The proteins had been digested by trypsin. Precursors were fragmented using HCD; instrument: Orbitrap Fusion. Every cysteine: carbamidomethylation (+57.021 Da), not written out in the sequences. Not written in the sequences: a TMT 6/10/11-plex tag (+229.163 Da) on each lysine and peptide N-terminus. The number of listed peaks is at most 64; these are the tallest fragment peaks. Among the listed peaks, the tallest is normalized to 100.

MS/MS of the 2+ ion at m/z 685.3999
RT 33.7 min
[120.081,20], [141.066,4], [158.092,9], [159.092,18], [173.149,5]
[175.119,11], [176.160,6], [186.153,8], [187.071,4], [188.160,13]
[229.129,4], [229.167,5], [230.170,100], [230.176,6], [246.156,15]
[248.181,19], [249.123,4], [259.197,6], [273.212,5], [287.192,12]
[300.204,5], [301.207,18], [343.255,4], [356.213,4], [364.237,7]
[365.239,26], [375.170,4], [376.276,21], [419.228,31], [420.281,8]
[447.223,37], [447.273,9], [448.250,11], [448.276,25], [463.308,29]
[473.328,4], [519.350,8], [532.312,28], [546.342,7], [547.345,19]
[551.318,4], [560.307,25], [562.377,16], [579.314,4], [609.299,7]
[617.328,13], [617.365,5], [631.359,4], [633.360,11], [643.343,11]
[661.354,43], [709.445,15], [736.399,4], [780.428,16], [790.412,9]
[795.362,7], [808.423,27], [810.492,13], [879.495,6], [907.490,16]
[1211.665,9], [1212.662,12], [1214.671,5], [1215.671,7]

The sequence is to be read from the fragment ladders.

For the precursor at m/z 685.3999 in charge state 2+, the neutral mass is 1368.785 Da.

y series, C-terminal residue first, counted from water plus a proton (19.018):
y1 376.276: +357.258 = K(+229.16)
y2 463.308: +87.032 = S
y3 562.377: +99.069 = V
y4 709.445: +147.068 = F
y5 810.492: +101.047 = T
Subtracting the last y ion from MH+: 559.30 = a stretch that the mass alone does not identify

b ions read from the N-terminal end; the starting point is a proton (1.007):
b1 287.192: +286.185 = G with the terminal +229.16
b2 447.223: +160.031 = C(+57.02)
b3 560.307: +113.084 = L/I
b4 661.354: +101.047 = T
b5 808.423: +147.069 = F
b6 907.490: +99.067 = V
Last b -> MH+ - H2O (whole peptide): 444.29 = a gap that could be K(+229.16) + S

Matched peptide: GCLTFVSK. Calculated mass: 1368.784 Da. The ladders do not distinguish L from I.

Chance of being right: 99%
Annotation: 230.170 intact tag, 661.354 b4, 447.223 b2, 419.228 a2, 463.308 y2, 532.312 a3, 808.423 b5, 560.307 b3, 376.276 y1, 120.081 immonium F, 780.428 a5, 562.377 y3, 907.490 b6, 709.445 y4, 810.492 y5, 287.192 b1, 643.343 b4-H2O, 633.360 a4, 790.412 b5-H2O, 259.197 a1, 879.495 a6, 375.170 internal CLT, 249.123 internal TF